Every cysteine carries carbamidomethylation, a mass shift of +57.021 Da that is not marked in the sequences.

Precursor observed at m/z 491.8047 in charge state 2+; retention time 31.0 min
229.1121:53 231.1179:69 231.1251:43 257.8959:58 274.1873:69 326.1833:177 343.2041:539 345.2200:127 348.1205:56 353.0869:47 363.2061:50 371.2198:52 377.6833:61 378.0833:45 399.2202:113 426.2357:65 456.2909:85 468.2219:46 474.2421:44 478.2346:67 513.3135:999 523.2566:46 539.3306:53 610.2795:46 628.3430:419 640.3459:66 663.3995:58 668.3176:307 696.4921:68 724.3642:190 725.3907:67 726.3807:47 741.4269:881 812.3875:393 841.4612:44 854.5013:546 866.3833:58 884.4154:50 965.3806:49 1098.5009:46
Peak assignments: 343.2041 [y3 +PAR]; 456.2909 [y4 +I]; 513.3135 [y5 +G]; 628.3430 [y6 +D]; 741.4269 [y7 +L]; 371.2198 [y7^2]; 854.5013 [y8 +L]; 326.1833 [y3-NH3]; 399.2202 [internal LLDG]
Plausible peptides:
- KLLDGIPAR (prob. 99%)
Cleavages seen: 6 of 8

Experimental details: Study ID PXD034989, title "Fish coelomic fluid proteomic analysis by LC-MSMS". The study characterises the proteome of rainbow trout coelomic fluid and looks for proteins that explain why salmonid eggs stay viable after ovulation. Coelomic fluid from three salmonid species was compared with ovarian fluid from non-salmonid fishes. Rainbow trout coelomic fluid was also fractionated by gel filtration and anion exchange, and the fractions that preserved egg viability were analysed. Cleaved with trypsin. Instrument used: timsTOF Pro.